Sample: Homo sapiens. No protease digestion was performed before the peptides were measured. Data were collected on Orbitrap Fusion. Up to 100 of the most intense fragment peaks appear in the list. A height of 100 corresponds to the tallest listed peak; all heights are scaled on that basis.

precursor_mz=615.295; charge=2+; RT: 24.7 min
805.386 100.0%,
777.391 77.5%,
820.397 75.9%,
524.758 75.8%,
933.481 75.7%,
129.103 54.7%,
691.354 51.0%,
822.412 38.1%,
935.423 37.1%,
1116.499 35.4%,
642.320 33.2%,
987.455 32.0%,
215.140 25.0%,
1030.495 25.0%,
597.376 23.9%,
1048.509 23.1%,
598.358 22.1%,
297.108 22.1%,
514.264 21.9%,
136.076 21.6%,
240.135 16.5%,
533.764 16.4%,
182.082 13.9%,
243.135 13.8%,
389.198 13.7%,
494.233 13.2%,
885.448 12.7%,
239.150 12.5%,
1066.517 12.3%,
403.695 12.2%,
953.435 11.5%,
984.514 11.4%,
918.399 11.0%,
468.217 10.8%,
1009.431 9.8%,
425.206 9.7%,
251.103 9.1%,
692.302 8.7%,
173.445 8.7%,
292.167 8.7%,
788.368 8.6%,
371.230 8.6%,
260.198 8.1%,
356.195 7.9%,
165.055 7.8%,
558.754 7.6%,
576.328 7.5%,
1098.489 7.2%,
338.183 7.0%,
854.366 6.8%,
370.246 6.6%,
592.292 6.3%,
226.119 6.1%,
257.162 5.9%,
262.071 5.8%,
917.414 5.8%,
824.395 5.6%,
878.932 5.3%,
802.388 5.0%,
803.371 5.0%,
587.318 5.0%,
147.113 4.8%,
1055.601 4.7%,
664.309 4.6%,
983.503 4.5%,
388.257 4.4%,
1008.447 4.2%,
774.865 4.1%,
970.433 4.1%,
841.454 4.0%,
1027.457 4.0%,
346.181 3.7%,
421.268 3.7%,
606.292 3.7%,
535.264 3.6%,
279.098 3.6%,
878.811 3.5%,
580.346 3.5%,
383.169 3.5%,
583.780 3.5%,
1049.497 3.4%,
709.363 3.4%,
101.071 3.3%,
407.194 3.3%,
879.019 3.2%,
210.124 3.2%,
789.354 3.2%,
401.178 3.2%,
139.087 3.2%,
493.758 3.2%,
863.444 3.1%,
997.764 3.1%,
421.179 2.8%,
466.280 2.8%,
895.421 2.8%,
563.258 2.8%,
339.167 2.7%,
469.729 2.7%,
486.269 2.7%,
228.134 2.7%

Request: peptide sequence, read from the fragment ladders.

A precursor at m/z 615.295 with charge 2+ means a neutral mass of 1228.575 Da.

The y ions, taken from the C-terminus, build up from water plus a proton (19.018):
y1 182.082: +163.064 = Y
y2 297.108: +115.026 = D
y3 425.206: +128.098 = K
y ion 987.455: +562.249 = a stretch of undetermined residues
y ion 1116.499: +129.044 = E
From the last y ion to the whole peptide (MH+): 113.08 = L/I

b ladder as read from the N-terminus, with a proton (1.007) as the base:
b2 243.135: +242.128 = a gap that may be E + L/I, or K + N (this step gives no order)
b4 514.264: +271.129 = a gap that may be D + R (this step gives no order)
b5 642.320: +128.056 = Q
b6 805.386: +163.066 = Y
b7 933.481: +128.095 = K
b8 1048.509: +115.028 = D
Interval from the last b ion to the full peptide (MH+ less H2O): 163.06 = Y

That gives LE{271.129}QYKDY; these steps do not settle the rest. Read L as L or I.

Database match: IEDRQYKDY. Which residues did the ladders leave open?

271.129: DR, 271.128 by calculation
The peptide's calculated mass is 1228.572 Da.

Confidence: confident, 99%
Peak annotations:
101.071  imm Q
136.076  imm Y
182.082  y1
215.140  a2
243.135  b2
279.098  y2-H2O
292.167  int YK
297.108  y2
383.169  int EDR-H2O
401.178  int EDR
407.194  y3-H2O
425.206  y3
486.269  a4
494.233  y7++
514.264  b4
524.758  b8++
558.754  y8++
563.258  int DRQY
576.328  int RQYK
606.292  precursor-H2O++
642.320  b5
777.391  a6
805.386  b6
933.481  b7
970.433  y7-NH3
987.455  y7
1030.495  b8-H2O
1048.509  b8
1098.489  y8-H2O
1116.499  y8